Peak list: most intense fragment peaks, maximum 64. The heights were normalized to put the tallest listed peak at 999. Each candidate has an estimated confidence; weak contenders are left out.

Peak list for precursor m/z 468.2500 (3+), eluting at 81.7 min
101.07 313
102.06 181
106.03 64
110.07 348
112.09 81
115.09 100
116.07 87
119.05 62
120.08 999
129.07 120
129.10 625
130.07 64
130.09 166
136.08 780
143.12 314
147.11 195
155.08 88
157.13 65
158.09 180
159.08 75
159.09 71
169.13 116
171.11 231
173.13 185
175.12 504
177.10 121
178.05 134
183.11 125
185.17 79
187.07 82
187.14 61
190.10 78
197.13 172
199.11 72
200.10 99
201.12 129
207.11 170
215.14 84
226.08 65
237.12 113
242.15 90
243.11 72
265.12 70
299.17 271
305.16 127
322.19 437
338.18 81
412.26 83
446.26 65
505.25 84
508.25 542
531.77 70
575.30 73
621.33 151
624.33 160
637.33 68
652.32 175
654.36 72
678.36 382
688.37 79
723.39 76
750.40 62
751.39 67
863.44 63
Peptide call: VAQIQNAGLGEFR (prob. 90%)
Modifications: none
Precursor error: -5.9 ppm
Explained intensity: 50%
Protein match: Pre-mRNA-splicing factor ISY1 homolog (ISY1, Q9ULR0)
Position in protein: 57-69
Organism: Homo sapiens
Neutral mass: 1401.728 Da
Explained peaks: y1 (175.12), y2 (322.19), y4 (508.25), y5 (621.33), y6 (678.36), y8 (863.44), b2 (171.11), b3 (299.17), b4 (412.26), b6 (654.36), y1-17 (158.09), y2-17 (305.16), b6-17 (637.33), a2 (143.12), int. AG (129.07), int. GE-28 (159.08), int. GE (187.07), int. AQ (200.10), int. QI (242.15), int. QN (243.11), Q immonium (101.07), E immonium (102.06), R-17 immonium (112.09), F immonium (120.08)

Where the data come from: The sample material stems from Homo sapiens. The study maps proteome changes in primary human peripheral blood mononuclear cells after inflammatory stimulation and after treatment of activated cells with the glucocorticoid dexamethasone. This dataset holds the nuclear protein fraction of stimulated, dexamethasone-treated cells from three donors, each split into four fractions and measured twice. Experimental condition: material: peripheral blood mononuclear cells; treatment: inflammatory stimulation plus dexamethasone; extract: nuclear proteins; method: Q Exactive LC-MS/MS. Protease: trypsin. Dissociation method: HCD.